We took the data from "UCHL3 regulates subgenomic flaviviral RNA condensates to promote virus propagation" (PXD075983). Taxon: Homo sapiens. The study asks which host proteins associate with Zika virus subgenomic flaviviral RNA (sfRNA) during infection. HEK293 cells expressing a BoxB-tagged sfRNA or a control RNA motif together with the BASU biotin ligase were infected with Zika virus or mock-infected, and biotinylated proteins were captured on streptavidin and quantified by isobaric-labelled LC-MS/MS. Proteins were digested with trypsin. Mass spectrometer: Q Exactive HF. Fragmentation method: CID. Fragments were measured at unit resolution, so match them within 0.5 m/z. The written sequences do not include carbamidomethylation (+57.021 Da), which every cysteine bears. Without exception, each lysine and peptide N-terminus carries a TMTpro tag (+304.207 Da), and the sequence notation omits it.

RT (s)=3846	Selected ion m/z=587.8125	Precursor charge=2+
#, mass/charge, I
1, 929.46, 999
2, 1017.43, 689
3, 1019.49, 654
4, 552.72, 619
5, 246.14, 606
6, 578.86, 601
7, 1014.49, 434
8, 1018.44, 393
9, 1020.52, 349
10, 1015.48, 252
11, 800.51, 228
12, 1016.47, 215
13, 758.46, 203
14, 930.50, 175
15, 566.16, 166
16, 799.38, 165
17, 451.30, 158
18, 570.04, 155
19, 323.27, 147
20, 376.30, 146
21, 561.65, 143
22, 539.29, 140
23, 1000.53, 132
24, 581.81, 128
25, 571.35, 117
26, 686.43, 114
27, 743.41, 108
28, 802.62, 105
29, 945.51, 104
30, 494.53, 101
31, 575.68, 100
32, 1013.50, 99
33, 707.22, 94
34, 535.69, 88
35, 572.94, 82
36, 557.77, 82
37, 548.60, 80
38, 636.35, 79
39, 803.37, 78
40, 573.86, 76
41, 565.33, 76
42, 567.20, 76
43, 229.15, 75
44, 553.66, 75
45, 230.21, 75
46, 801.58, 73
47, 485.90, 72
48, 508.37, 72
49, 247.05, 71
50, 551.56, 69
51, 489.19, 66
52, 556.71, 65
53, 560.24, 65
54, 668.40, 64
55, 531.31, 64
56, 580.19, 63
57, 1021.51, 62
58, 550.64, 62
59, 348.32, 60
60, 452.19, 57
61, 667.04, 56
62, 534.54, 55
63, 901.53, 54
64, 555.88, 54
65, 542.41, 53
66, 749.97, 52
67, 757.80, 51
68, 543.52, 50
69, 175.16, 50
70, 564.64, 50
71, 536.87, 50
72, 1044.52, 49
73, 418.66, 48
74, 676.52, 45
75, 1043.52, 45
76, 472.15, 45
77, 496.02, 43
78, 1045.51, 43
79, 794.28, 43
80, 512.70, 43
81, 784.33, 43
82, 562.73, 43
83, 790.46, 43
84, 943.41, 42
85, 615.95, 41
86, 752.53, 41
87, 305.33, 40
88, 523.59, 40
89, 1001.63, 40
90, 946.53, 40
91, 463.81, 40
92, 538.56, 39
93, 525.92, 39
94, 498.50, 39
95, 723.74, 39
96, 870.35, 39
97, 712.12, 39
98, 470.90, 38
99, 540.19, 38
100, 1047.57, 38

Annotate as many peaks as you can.
175.16 is y1, 246.14 is y2, 489.19 is y5, 636.35 is y6, 799.38 is y7, 376.30 is b1, 539.29 is b2, 686.43 is b3, 743.41 is b4, 800.51 is b5, 929.46 is b6, 1000.53 is b7, 229.15 is y2-17, 668.40 is b3-18, 348.32 is a1, 578.86 is parent-18^2, 540.19 is b2 13C, 801.58 is b5 13C, 930.50 is b6 13C, 1001.63 is b7 13C

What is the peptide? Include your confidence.
AYFGGEAR
Estimated probability: 99%

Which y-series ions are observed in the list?
y1, y2, y5, y6 and y7.

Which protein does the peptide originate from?
E3 ubiquitin-protein ligase MYCBP2 (MYCBP2, O75592), residues 4550 to 4557.

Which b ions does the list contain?
b1, b2, b3, b4, b5, b6 and b7.

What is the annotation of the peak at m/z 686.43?
m/z 686.43 corresponds to b3, i.e. the first 3 residues (AYF), charge 1+.